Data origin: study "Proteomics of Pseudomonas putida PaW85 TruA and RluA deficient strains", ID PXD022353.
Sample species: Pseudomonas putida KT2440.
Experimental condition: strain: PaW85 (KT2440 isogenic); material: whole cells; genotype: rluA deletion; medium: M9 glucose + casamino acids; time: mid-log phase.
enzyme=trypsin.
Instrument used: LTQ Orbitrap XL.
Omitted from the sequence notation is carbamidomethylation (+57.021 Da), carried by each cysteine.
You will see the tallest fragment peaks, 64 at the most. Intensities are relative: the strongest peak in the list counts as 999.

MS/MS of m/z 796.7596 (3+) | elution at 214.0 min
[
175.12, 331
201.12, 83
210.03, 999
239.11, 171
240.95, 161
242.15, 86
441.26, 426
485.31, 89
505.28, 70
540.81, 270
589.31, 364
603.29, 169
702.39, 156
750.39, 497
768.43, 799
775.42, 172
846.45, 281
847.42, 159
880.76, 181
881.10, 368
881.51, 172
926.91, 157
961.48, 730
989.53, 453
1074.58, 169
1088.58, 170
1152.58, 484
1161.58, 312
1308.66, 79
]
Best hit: GSLKVPADIQAFSLN(+0.98)ALDVEATK
Match confidence: fairly high, 90%
PTMs: deamidation on N15; Theoretical neutral mass: 2387.2584 Da; Precursor mass error: -0.6 ppm; Share of listed intensity explained: 44%; Backbone bonds with an ion: 10 of 22; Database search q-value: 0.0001; Protein's organism: Pseudomonas putida; Precursor neutral mass: 2387.257 Da; Residues the ladder does not order: G1-V5, P6-D8, L17-K23
Fragment annotation:
[
175.12, 331 "n/a"
201.12, 83 "internal SL"
210.03, 999 "n/a"
239.11, 171 "n/a"
240.95, 161 "n/a"
242.15, 86 "internal IQ"
441.26, 426 "b(9)(2+)"
485.31, 89 "b(5)"
505.28, 70 "b(10)(2+)"
540.81, 270 "b(11)(2+)"
589.31, 364 "n/a"
603.29, 169 "n/a"
702.39, 156 "n/a"
750.39, 497 "n/a"
768.43, 799 "b(8)"
775.42, 172 "y(7)"
846.45, 281 "y(8)"
847.42, 159 "n/a"
880.76, 181 "n/a"
881.10, 368 "n/a"
881.51, 172 "b(9)"
926.91, 157 "n/a"
961.48, 730 "y(9)"
989.53, 453 "n/a"
1074.58, 169 "y(10)"
1088.58, 170 "n/a"
1152.58, 484 "n/a"
1161.58, 312 "y(11)"
1308.66, 79 "y(12)"
]